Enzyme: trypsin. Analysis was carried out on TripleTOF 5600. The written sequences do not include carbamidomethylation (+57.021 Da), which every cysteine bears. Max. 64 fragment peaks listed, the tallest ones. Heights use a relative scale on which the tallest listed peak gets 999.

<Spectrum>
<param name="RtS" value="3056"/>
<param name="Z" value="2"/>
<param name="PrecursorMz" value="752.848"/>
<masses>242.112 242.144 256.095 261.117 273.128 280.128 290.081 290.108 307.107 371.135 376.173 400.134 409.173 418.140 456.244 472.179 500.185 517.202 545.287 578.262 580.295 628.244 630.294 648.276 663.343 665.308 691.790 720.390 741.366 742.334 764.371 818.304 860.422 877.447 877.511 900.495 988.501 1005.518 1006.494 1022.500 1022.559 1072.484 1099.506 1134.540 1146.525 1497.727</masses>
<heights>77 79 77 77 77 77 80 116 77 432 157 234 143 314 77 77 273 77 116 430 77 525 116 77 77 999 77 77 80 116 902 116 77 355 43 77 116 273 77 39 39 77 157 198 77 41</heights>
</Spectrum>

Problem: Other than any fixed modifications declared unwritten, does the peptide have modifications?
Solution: Yes, as follows: cyclisation to pyroglutamate on the N-terminus.

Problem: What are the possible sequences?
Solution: (pyro)-QVCEQIVSGQMSR
Assignment confidence: 99%

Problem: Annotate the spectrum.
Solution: 665.308 -> y6 | 764.371 -> y7 | 628.244 -> b5 | 371.135 -> b3 | 578.262 -> y5 | 877.447 -> y8 | 418.140 -> int(CEQ) | 1005.518 -> y9 | 500.185 -> b4 | 1134.540 -> y10 | 988.501 -> y9-NH3 | 290.081 -> int(CE) | 648.276 -> y6-NH3 | 860.422 -> y8-NH3

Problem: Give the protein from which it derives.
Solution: Collagen alpha-1(XII) chain (GSONMT00037821001, A0A060WWL0), residues 1625 to 1637.